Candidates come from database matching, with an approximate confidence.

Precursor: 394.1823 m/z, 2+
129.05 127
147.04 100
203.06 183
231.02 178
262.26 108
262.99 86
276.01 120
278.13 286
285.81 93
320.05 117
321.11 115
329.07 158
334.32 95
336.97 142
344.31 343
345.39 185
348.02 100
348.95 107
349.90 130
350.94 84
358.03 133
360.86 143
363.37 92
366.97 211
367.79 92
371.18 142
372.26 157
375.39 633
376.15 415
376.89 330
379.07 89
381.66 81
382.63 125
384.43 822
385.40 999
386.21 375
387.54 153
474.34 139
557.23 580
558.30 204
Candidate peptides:
#1 TEGEHSK (confidence 0.75)
Precursor neutral mass: 786.350 Da
Marked peaks: 147.04 is y1 +K, 371.18 is y3 +HS, 557.23 is y5 +GE, 231.02 is b2 +TE, 129.05 is y1-H2O, 203.06 is a2, 385.40 is precursor-H2O 2+, 558.30 is y5 isotope

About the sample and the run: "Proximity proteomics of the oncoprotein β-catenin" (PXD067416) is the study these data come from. In terms of species, the sample is from Homo sapiens. Sample details: strain: HEK293T; material: cells, streptavidin pull-down of biotinylated proteins; treatment: biotin; dose: 50 µM biotin; time: 18 h biotin labelling; medium: DMEM with 10% fetal bovine serum. Digested with trypsin. Measured on LTQ Orbitrap Velos (CID). Low-resolution MS/MS; allow 0.5 m/z on fragment masses.